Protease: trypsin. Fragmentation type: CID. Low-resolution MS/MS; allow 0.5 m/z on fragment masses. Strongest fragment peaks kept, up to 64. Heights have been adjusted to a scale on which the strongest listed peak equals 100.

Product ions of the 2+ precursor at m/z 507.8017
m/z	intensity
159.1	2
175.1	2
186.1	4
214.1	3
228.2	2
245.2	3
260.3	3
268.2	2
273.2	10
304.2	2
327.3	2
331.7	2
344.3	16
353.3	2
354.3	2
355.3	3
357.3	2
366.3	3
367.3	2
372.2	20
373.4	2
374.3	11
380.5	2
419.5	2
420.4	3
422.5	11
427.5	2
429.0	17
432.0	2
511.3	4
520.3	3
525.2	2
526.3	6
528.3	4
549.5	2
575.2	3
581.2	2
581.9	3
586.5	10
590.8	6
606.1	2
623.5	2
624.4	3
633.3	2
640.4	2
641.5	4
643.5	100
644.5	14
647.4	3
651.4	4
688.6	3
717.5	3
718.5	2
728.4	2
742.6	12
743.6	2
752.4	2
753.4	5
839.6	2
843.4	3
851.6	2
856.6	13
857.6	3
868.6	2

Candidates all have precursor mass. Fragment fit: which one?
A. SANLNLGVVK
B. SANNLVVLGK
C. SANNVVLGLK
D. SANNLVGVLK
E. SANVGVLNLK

(E)

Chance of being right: 0.99
Peak labels: 643.5 (y6) | 372.2 (b4) | 429.0 (y8++) | 344.3 (a4) | 644.5 (y6 M+1) | 856.6 (y8) | 742.6 (y7) | 374.3 (y3) | 586.5 (y5) | 273.2 (b3) | 641.5 (b7) | 528.3 (b6) | 511.3 (b6-NH3) | 260.3 (y2) | 624.4 (b7-NH3) | 857.6 (y8 M+1) | 355.3 (b4-NH3) | 245.2 (a3) | 839.6 (y8-NH3) | 868.6 (b9) | 743.6 (y7 M+1) | 373.4 (b4 M+1)